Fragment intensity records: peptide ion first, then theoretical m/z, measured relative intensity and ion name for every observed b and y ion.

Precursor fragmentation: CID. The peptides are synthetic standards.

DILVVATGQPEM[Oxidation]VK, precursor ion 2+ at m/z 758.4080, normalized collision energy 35
229.12   2 b2
246.18   1 y2
342.20   10 b3
393.22   3 y3
441.27   17 b4
522.26   2 y4
540.34   17 b5
587.81   3 y11^2
611.38   16 b6
619.31   100 y5
644.35   4 y12^2
700.89   1 y13^2
712.42   36 b7
747.37   10 y6
769.45   6 b8
804.39   47 y7
897.50   49 b9
905.44   25 y8
976.48   30 y9
1075.55   28 y10
1123.60   2 b11
1174.61   4 y11
1270.63   5 b12
1369.70   9 b13

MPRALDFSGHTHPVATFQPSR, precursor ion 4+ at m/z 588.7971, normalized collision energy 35
262.15   2 y2
317.67   3 y5^2
342.68   3 b6^2
359.20   39 y3
368.19   2 y6^2
403.71   2 y7^2
416.21   1 b7^2
450.88   2 b12^3
456.24   2 b4
459.73   3 b8^2
459.91   3 y12^3
478.91   2 y13^3
483.23   4 b13^3
487.26   25 y4
488.24   6 b9^2
501.77   29 y9^2
507.92   100 y14^3
516.26   24 b14^3
539.94   42 b15^3
556.95   65 y15^3
569.32   3 b5
570.30   5 y10^2
573.62   12 b16^3
607.29   9 b11^2
620.83   2 y11^2
622.64   5 b17^3
632.98   2 y17^3
634.33   15 y5
665.33   35 b18^3
675.82   66 b12^2
684.35   31 b6
689.35   5 y12^2
697.68   2 b19^3
708.70   4 y19^3
717.87   11 y13^2
724.35   2 b13^2
726.69   2 b20^3
735.38   21 y6
741.05   18 y20^3
761.38   10 y14^2
773.88   12 b14^2
806.42   53 y7
809.40   19 b15^2
831.42   3 b7
834.92   3 y15^2
859.93   9 b16^2
905.48   2 y8
933.46   9 b17^2
975.47   1 b9
997.49   4 b18^2
1002.54   3 y9

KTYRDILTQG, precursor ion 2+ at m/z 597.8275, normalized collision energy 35
204.10   13 y2
230.15   19 b2
305.15   24 y3
389.22   3 b6^2
393.21   3 b3
401.72   3 y7^2
418.23   7 y4
445.76   10 b7^2
483.26   3 y8^2
496.28   24 b8^2
531.31   13 y5
533.78   10 y9^2
549.31   10 b4
560.31   100 b9^2
646.34   3 y6
664.34   33 b5
777.43   32 b6
802.44   5 y7
890.51   90 b7
965.51   15 y8
991.56   45 b8
1066.55   42 y9

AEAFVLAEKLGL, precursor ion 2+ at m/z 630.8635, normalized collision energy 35
189.12   8 y2
201.09   4 b2
272.12   11 b3
302.21   9 y3
419.19   14 b4
430.30   38 y4
480.26   5 b9^2
495.31   3 y9^2
518.26   46 b5
530.82   9 y10^2
536.81   5 b10^2
559.34   59 y5
565.32   21 b11^2
595.34   6 y11^2
702.38   35 b7
743.47   100 y7
831.42   31 b8
842.53   35 y8
959.52   25 b9
989.60   11 y9
1060.64   9 y10
1072.60   60 b10
1129.63   17 b11

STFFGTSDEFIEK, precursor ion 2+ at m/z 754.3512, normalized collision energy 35
276.16   6 y2
336.16   10 b3
389.24   6 y3
390.69   1 y6^2
483.22   14 b4
484.73   2 y8^2
536.31   10 y4
540.25   4 b5
586.78   7 y10^2
641.29   7 b6
660.31   84 y11^2
665.35   7 y5
710.84   6 y12^2
728.33   3 b7
780.38   17 y6
843.35   4 b8
867.41   39 y7
968.46   27 y8
972.39   4 b9
1025.48   100 y9
1119.46   5 b10
1172.55   46 y10
1232.55   8 b11
1319.62   7 y11
1361.59   7 b12

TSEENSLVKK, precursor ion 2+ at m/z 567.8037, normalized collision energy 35
189.09   14 b2
275.21   35 y2
287.70   5 y5^2
318.13   5 b3
374.28   21 y3
409.24   12 y7^2
447.17   16 b4
473.76   86 y8^2
487.36   12 y4
494.75   7 b9^2
517.28   100 y9^2
561.22   7 b5
574.39   12 y5
648.25   2 b6
688.44   58 y6
761.33   5 b7
817.48   67 y7
860.40   16 b8
946.52   58 y8
988.49   7 b9
1033.55   5 y9

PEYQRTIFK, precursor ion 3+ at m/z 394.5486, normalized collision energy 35
147.11   11 y1
227.10   22 b2
294.18   10 y2
332.71   2 y5^2
337.67   9 b5^2
388.19   16 b6^2
407.27   2 y3
444.73   22 b7^2
478.27   100 y7^2
508.31   4 y4
518.22   12 b4
542.79   67 y8^2
664.41   2 y5
674.33   3 b5
775.37   5 b6
792.47   3 y6
888.46   7 b7

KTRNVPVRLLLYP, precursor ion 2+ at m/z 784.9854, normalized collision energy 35
279.13   5 y2
386.25   9 b3
476.30   14 b8^2
500.29   9 b4
532.84   2 b9^2
589.38   18 b10^2
592.36   2 y10^2
599.36   16 b5
618.39   2 y5
645.92   36 b11^2
670.41   36 y11^2
696.42   18 b6
720.94   23 y12^2
727.45   100 b12^2
774.49   5 y6
795.48   5 b7
873.56   5 y7
951.58   5 b8
970.61   32 y8
1069.68   20 y9
1183.72   30 y10

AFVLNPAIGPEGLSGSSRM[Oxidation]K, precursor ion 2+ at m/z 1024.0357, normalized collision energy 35
318.18   6 b3
431.27   3 b4
545.31   10 b5
681.33   3 y6
713.40   6 b7
751.89   23 y15^2
768.37   10 y7
808.91   13 y16^2
826.48   19 b8
865.45   16 y17^2
883.50   13 b9
914.98   6 y18^2
938.47   16 y9
950.98   3 b19^2
1109.60   3 b11
1164.57   23 y11
1221.59   100 y12
1334.67   16 y13
1405.71   6 y14
1502.76   58 y15
1616.81   13 y16

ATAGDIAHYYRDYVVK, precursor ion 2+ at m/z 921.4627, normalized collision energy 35
301.15   1 b4
345.25   4 y3
369.18   12 b8^2
416.18   5 b5
450.71   4 b9^2
508.31   12 y4
529.26   3 b6
532.25   1 b10^2
600.30   5 b7
610.30   6 b11^2
621.82   9 y9^2
623.34   6 y5
657.34   6 y10^2
667.81   26 b12^2
713.88   49 y11^2
737.36   14 b8
749.34   45 b13^2
771.39   9 y12^2
779.44   12 y6
798.88   100 b14^2
799.90   14 y13^2
835.42   9 y14^2
848.41   74 b15^2
885.94   39 y15^2
900.42   65 b9
942.50   12 y7
1063.48   5 b10
1105.57   19 y8
1219.59   7 b11
1242.63   21 y9
1313.66   15 y10
1334.61   23 b12
1426.75   6 y11
1497.68   5 b13
1596.74   15 b14
1598.80   1 y13
1695.81   7 b15

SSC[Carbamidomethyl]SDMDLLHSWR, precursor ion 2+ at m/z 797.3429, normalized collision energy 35
335.10   2 b3
361.20   12 y2
422.13   2 b4
448.23   56 y3
463.75   1 y7^2
529.27   6 y8^2
537.16   11 b5
585.29   100 y4
586.78   19 y9^2
617.25   1 b11^2
630.30   10 y10^2
668.20   5 b6
698.37   47 y5
710.31   48 y11^2
753.83   12 y12^2
783.23   15 b7
811.46   46 y6
896.31   13 b8
926.48   38 y7
1009.40   18 b9
1057.52   40 y8
1146.46   50 b10
1172.55   19 y9
1233.49   15 b11
1259.58   20 y10
1419.57   11 b12

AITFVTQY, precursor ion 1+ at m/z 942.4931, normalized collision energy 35
286.18   2 b3
310.14   3 y2
411.19   12 y3
433.24   13 b4
510.26   9 y4
532.31   77 b5
633.36   49 b6
657.32   14 y5
758.37   20 y6
761.42   100 b7

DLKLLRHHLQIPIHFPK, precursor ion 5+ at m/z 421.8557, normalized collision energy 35
147.11   4 y1
244.17   11 y2
264.65   15 y4^2
338.54   7 b8^3
364.89   33 y9^3
370.24   22 b6^2
376.23   11 b9^3
391.23   30 y3
410.58   22 y10^3
426.26   11 y7^2
438.77   19 b7^2
456.61   41 b11^3
470.30   100 b4
488.96   26 b12^3
490.29   19 y8^2
507.30   74 b8^2
508.30   11 y12^3
526.66   7 b13^3
528.29   15 y4
545.99   4 y13^3
546.83   7 y9^2
563.85   4 b9^2
572.35   30 b14^3
583.69   11 y14^3
621.37   7 b15^3
626.38   11 y15^3
627.88   19 b10^2
684.42   44 b11^2
738.43   15 y6
739.48   7 b6
789.49   15 b13^2